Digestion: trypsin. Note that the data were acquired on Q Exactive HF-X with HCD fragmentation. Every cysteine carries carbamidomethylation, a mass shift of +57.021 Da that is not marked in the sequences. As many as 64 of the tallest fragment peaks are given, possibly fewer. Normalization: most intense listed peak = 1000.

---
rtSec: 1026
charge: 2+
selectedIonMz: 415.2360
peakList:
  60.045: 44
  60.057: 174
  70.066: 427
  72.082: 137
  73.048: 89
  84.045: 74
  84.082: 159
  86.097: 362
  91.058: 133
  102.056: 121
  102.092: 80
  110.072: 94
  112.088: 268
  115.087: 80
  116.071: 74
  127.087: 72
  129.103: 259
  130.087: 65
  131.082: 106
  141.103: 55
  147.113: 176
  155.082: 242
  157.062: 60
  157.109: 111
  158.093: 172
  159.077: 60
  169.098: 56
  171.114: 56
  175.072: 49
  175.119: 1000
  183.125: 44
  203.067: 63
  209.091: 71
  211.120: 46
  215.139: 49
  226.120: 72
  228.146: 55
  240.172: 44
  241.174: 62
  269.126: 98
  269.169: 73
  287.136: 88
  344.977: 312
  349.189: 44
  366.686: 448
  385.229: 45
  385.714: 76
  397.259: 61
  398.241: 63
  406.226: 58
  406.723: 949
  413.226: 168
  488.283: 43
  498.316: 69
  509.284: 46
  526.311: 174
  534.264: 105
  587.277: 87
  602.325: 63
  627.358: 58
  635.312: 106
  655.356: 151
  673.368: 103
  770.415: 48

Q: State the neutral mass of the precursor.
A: Result 828.457 Da; calc: (m/z − 1.00728) × 2.

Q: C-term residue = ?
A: R, arginine.

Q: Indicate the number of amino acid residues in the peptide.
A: Its length is 7 residues.

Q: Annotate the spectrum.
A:
175.119	y1 +R
488.283	y4 +LAE
602.325	y5 +N
673.368	y6 +A
228.146	b2 +RA
526.311	b5 +NLA
655.356	b6 +E
157.109	y1-H2O
158.093	y1-NH3
287.136	y2-NH3
211.120	b2-NH3
509.284	b5-NH3
498.316	a5
627.358	a6
406.226	p-H2O++
406.723	p-NH3++
84.045	immonium E-H2O
86.097	immonium L/I
102.056	immonium E
112.088	immonium R-NH3

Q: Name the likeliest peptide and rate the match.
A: RANLAER
Est. probability: 85%
Could also be: RNAALER, probability 10%

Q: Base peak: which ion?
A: Ion: y1. m/z: 175.119. Corresponds to the last residue (R), charge 1+.